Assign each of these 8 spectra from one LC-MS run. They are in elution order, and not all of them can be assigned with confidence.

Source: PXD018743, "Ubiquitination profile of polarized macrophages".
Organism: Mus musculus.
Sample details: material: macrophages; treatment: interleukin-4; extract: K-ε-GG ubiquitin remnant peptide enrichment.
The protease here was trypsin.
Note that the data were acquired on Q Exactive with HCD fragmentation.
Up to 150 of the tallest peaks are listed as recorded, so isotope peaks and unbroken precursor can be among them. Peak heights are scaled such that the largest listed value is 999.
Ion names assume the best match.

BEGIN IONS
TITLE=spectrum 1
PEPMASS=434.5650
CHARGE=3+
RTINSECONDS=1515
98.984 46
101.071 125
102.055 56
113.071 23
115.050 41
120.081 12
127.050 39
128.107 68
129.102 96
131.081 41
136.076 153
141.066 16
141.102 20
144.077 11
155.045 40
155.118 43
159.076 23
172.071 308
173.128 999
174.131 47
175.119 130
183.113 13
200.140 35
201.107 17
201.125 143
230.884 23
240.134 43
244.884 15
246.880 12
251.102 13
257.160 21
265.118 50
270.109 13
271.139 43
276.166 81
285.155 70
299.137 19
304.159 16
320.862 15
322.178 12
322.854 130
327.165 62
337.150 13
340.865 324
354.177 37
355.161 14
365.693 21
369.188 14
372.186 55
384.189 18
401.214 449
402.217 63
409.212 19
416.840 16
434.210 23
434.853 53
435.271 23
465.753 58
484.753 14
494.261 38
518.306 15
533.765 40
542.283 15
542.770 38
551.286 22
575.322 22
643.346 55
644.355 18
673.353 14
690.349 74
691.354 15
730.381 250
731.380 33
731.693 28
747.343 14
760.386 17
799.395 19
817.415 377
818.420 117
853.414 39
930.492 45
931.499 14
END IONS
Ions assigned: 175.12 is y1 +R, 304.16 is y2 +E, 401.21 is y3 +P, 201.11 is y3++, 643.35 is y4 +K(+114.04), 322.18 is y4++, 730.38 is y5 +S, 365.69 is y5++, 817.42 is y6 +S, 409.21 is y6++, 930.49 is y7 +L, 465.75 is y7++, 551.29 is y9++ +GN, 201.13 is b2 +TV, 372.19 is b4 +GN, 384.19 is y3-NH3, 799.40 is y6-H2O, 542.28 is y9-H2O++, 542.77 is y9-NH3++, 183.11 is b2-H2O, 240.13 is b3-H2O, 354.18 is b4-H2O, 355.16 is b4-NH3, 173.13 is a2, 144.08 is internal GN-CO, 172.07 is internal GN, 271.14 is internal VGN, 285.16 is internal GNL, 102.06 is immonium E, 174.13 is a2 M+1, 402.22 is y3 M+1, 644.36 is y4 M+1, 731.38 is y5 M+1, 818.42 is y6 M+1, 931.50 is y7 M+1
Candidates, best first:
1. TVGNLSSK(+114.04)PER (99%)

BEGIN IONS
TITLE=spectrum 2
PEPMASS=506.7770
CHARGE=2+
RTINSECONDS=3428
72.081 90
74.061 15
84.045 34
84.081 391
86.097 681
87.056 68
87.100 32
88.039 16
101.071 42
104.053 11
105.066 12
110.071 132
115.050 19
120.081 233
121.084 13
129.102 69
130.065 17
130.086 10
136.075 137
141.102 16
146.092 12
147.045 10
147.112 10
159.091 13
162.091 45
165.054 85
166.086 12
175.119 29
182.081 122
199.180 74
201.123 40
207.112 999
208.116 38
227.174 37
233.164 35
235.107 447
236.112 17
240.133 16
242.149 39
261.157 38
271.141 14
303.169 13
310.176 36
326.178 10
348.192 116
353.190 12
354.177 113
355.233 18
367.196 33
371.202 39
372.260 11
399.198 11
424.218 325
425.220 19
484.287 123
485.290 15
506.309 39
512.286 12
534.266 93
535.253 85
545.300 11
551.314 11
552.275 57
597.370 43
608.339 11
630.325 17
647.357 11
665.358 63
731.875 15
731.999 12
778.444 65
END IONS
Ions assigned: 182.08 is y1 +Y, 424.22 is y2 +K(+114.04), 552.28 is y3 +Q, 665.36 is y4 +L, 778.44 is y5 +I, 235.11 is b2 +SF, 348.19 is b3 +I, 534.27 is y3-H2O, 535.25 is y3-NH3, 207.11 is a2, 199.18 is internal IL-CO, 227.17 is internal IL, 233.16 is internal FI-CO, 242.15 is internal LQ, 261.16 is internal FI, 355.23 is internal ILQ, 371.20 is internal QK(+114.04), 484.29 is internal LQK(+114.04), 597.37 is internal ILQK(+114.04), 84.05 is immonium Q-NH3, 86.10 is immonium L/I, 101.07 is immonium Q, 120.08 is immonium F, 136.08 is immonium Y, 87.10 is immonium L/I M+1, 121.08 is immonium F M+1, 208.12 is a2 M+1, 236.11 is b2 M+1, 425.22 is y2 M+1, 485.29 is internal LQK(+114.04) M+1
Candidates, best first:
1. SFILQK(+114.04)Y (99%)

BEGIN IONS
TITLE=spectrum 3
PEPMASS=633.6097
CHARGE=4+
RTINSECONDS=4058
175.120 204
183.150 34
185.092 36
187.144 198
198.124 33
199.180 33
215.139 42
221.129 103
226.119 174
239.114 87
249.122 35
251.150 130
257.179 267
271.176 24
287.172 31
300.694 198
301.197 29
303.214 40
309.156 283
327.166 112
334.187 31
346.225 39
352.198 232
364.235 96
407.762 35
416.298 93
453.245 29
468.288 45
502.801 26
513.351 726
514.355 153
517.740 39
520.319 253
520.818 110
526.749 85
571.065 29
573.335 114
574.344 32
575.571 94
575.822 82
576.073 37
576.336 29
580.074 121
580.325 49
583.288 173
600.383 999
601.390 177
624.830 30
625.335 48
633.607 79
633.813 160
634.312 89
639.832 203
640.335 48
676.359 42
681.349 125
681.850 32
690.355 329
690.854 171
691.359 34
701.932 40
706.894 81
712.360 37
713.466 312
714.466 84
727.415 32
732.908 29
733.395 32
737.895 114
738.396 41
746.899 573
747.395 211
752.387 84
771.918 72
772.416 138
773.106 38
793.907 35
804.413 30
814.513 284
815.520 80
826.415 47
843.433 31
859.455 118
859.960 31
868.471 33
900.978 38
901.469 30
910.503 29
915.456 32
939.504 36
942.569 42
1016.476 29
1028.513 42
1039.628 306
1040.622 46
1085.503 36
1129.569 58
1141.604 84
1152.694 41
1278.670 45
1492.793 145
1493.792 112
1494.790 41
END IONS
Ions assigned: 175.12 is y1 +R, 303.21 is y2 +K, 416.30 is y3 +L, 513.35 is y4 +P, 257.18 is y4++, 600.38 is y5 +S, 300.69 is y5++, 713.47 is y6 +L, 814.51 is y7 +T, 407.76 is y7++, 942.57 is y8 +Q, 1039.63 is y9 +P, 520.32 is y9++, 1152.69 is y10 +I, 701.93 is y12++ +HL, 468.29 is y12+++, 727.42 is y19+++, 773.11 is y20+++ +H, 580.07 is y20++++, 215.14 is b2 +TL, 352.20 is b3 +H, 453.25 is b4 +T, 625.34 is b6 +TA, 712.36 is b7 +S, 826.42 is b8 +N, 1016.48 is b9 +W(+3.99), 1129.57 is b10 +L, 690.36 is b12++ +HL, 1492.79 is b13 +I, 746.90 is b13++, 859.46 is b15++ +PQ, 334.19 is b3-H2O, 681.35 is b12-H2O++, 737.90 is b13-H2O++, 900.98 is b16-H2O++, 901.47 is b16-NH3++, 187.14 is a2, 633.61 is parent++++, 185.09 is internal SP, 198.12 is internal PQ-CO, 226.12 is internal PQ, 239.11 is internal HT, 251.15 is internal LH, 309.16 is internal PQT-H2O, 327.17 is internal PQT, 364.24 is internal LHL, 301.20 is y5++ M+1, 514.36 is y4 M+1, 520.82 is y9++ M+1, 580.33 is y20++++ M+1, 601.39 is y5 M+1, 681.85 is b12-H2O++ M+1, 690.85 is b12++ M+1, 691.36 is b12++ M+2, 714.47 is y6 M+1, 738.40 is b13-H2O++ M+1, 747.40 is b13++ M+1, 815.52 is y7 M+1, 859.96 is b15++ M+1, 1493.79 is b13 M+1, 1494.79 is b13 M+2
Candidates, best first:
1. TLHTTASNW(+3.99)LHLIPQTLSPLKR (90%)

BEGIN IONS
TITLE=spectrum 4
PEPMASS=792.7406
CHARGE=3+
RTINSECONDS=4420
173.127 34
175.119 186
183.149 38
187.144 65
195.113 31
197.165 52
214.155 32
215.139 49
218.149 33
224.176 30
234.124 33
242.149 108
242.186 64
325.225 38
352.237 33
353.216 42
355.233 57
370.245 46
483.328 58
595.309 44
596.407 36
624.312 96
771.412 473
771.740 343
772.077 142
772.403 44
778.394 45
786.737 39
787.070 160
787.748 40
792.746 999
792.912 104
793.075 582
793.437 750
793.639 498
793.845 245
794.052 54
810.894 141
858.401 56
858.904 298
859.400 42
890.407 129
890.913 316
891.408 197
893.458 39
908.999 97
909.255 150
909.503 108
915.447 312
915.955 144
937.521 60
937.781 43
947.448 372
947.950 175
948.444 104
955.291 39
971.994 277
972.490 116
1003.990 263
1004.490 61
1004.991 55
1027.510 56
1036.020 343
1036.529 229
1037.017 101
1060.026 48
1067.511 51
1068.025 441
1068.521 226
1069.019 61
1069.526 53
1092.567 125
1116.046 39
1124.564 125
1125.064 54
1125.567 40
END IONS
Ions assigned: 175.12 is y1 +R, 595.31 is y5, 624.31 is y10++, 810.89 is y13++ +LME, 890.91 is y14++ +C(+57.02), 947.45 is y15++ +L, 1003.99 is y16++ +L, 1068.03 is y17++ +Q, 1124.56 is y18++ +I, 242.19 is b2 +KI, 370.25 is b3 +Q, 483.33 is b4 +L, 596.41 is b5 +L, 858.90 is y14-CH4SO++, 915.45 is y15-CH4SO++, 971.99 is y16-CH4SO++, 1036.02 is y17-CH4SO++, 1116.05 is y18-NH3++, 224.18 is b2-H2O, 352.24 is b3-H2O, 353.22 is b3-NH3, 1092.57 is b18-H2O++, 771.41 is parent-CH4SO+++, 786.74 is parent-H2O+++, 787.07 is parent-NH3+++, 792.75 is parent+++, 771.74 is parent-CH4SO+++ M+1, 772.08 is parent-CH4SO+++ M+2, 793.08 is parent+++ M+1, 859.40 is y14-CH4SO++ M+1, 891.41 is y14++ M+1, 915.96 is y15-CH4SO++ M+1, 947.95 is y15++ M+1, 948.44 is y15++ M+2, 972.49 is y16-CH4SO++ M+1, 1004.49 is y16++ M+1, 1004.99 is y16++ M+2, 1036.53 is y17-CH4SO++ M+1, 1068.52 is y17++ M+1, 1069.02 is y17++ M+2, 1069.53 is y17++ M+3, 1125.06 is y18++ M+1, 1125.57 is y18++ M+2
Candidates, best first:
1. KIQLLC(+57.02)LMEM(+15.99)TFTRPAN(+0.98)HR (50%)
2. KIQLLC(+57.02)LM(+15.99)EMTFTRPAN(+0.98)HR (10%)
The doubt is over which residue is modified.

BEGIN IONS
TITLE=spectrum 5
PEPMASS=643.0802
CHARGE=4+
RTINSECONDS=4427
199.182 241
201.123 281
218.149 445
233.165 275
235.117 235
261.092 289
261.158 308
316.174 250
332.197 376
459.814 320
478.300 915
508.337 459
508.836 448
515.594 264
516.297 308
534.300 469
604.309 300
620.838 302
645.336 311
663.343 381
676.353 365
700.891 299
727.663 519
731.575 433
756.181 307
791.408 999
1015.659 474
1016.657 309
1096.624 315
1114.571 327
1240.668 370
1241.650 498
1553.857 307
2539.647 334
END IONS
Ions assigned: 218.15 is y2 +AK, 478.30 is y4 +FL, 1096.62 is y8, 1240.67 is y10 +GS, 620.84 is y10++, 235.12 is b2 +HP, 534.30 is b5 +VSL, 663.34 is b6 +E, 791.41 is b7 +Q, 201.12 is y2-NH3, 676.35 is y11-H2O++, 316.17 is b3-H2O, 516.30 is b5-H2O, 645.34 is b6-H2O, 233.17 is internal FL-CO, 261.09 is internal ME, 261.16 is internal FL, 332.20 is internal FLA
Candidates, best first:
1. HPVSLEQYLMEGSYNK(+114.04)VFLAK isolated at M+2 (90%)

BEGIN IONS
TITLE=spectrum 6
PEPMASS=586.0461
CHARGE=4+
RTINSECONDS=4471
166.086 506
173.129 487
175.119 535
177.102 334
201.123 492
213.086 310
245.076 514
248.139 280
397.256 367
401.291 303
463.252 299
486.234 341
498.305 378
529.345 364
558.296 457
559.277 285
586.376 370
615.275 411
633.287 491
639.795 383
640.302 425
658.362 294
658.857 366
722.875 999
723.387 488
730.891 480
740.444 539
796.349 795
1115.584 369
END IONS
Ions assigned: 397.26 is y3 +HIK, 498.31 is y4 +T, 740.44 is y5 +K(+114.04), 1115.58 is y8 +DM(+15.99)L, 558.30 is y8++, 722.88 is y11++ +ETV, 633.29 is b5, 796.35 is b6 +Y, 486.23 is b4-H2O, 615.28 is b5-H2O, 248.14 is a2, 173.13 is internal TV-CO, 201.12 is internal TV, 245.08 is internal DE
Candidates, best first:
1. QFIDEYVETVDM(+15.99)LK(+114.04)THIK isolated at M+2 (90%)

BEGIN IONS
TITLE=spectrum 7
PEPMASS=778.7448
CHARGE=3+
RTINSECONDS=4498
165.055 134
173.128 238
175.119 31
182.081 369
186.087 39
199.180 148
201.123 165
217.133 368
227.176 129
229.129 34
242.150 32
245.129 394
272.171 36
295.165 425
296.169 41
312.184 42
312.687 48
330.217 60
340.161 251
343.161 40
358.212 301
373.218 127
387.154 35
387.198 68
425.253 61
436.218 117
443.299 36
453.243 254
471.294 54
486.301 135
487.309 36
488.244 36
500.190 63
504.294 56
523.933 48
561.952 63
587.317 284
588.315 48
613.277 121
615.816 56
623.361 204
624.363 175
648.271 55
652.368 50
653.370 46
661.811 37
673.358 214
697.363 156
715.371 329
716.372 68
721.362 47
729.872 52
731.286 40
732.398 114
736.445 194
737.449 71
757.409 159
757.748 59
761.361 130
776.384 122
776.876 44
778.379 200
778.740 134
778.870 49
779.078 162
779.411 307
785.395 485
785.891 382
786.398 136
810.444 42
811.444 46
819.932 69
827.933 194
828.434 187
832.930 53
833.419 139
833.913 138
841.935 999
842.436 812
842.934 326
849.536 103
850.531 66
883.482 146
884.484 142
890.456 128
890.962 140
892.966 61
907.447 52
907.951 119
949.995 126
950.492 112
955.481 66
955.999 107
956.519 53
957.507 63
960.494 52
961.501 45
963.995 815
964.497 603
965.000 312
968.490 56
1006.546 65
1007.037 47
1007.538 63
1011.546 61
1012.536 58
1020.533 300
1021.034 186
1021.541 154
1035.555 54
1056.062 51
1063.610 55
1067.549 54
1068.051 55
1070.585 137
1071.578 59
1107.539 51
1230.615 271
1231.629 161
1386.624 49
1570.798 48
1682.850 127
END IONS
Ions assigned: 175.12 is y1 +R, 272.17 is y2 +P, 373.22 is y3 +T, 486.30 is y4 +L, 623.36 is y5 +H, 312.18 is y5++, 736.45 is y6 +I, 849.54 is y7 +L, 1063.61 is y9 +DV, 201.12 is b2 +TV, 504.29 is b4 +FR, 960.49 is b8, 1107.54 is b9 +M(+15.99), 173.13 is a2, 312.69 is y5++ M+1, 624.36 is y5 M+1, 737.45 is y6 M+1, 961.50 is b8 M+1
Candidates, best first:
1. TVFRPPFDM(+15.99)YDVLIHLTPR isolated at M+1 (90%)

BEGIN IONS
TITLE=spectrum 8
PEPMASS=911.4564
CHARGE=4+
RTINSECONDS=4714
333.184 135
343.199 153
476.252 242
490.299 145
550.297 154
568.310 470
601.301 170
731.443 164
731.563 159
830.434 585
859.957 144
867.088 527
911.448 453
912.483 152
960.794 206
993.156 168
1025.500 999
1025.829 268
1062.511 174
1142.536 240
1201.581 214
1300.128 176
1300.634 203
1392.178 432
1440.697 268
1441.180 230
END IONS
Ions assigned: 490.30 is y3 +TK(+114.04)K, 830.43 is y6 +PQD, 1201.58 is y9 +HSF, 601.30 is y9++, 859.96 is y14++, 343.20 is b3 +TLQ, 568.31 is b6 +PGA, 550.30 is b6-H2O, 476.25 is internal PPPPS
Candidates, best first:
1. TLQPGAPPPPSPAFC(+57.02)FQEFTAVVHSFPQDTK(+114.04)K isolated at M+2 (35%)
2. TLQPGAPPPPSPAFC(+57.02)FQ(+0.98)EFTAVVHSFPQDTK(+114.04)K isolated at M+1 (25%)
A deamidated peptide is hard to tell from a heavier isotope of the unmodified one.